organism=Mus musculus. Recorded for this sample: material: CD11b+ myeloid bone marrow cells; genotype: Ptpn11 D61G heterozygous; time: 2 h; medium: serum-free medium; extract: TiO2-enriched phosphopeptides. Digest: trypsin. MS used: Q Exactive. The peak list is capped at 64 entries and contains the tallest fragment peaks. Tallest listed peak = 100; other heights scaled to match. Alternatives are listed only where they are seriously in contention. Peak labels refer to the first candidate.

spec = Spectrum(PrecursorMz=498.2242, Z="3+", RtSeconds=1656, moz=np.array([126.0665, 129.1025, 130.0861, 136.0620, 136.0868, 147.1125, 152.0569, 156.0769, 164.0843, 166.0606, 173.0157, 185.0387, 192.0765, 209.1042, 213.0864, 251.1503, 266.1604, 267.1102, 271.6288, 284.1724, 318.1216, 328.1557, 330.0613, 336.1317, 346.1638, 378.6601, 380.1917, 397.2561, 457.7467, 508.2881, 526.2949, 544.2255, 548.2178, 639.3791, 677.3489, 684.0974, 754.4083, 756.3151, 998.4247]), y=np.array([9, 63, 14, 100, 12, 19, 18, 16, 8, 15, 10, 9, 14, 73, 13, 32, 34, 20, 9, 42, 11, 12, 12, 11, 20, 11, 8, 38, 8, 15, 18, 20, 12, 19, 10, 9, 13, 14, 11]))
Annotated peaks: b2 at 209.1042, y1-H2O at 129.1025, y2 at 284.1724, y3 at 397.2561, y2-H2O at 266.1604, internal-LH at 251.1503, internal-HE at 267.1102, b3 at 346.1638, b5-H3PO4 at 544.2255, y1 at 147.1125, y5 at 639.3791, y4 at 526.2949, y4-H2O at 508.2881, y1-NH3 at 130.0861, b7-H3PO4 at 756.3151, internal-PD at 213.0864, y6 at 754.4083, b3-H2O at 328.1557, b7-H3PO4^2 at 378.6601, b9-H3PO4 at 998.4247, internal-ELH at 380.1917
Sequence: AHHES[+79.9663]PDLELHK
Conf.: confident
Not ruled out: -
Chemical formula: C61H94N19O23P
Matched intensity: 63%
Backbone bonds with an ion: 8 of 11
Protein match: BUD13 homolog (Bud13, Q8R149)
Observed mass: 1491.651 Da
Order not fixed by the main ion series: A1-H2, E4-P6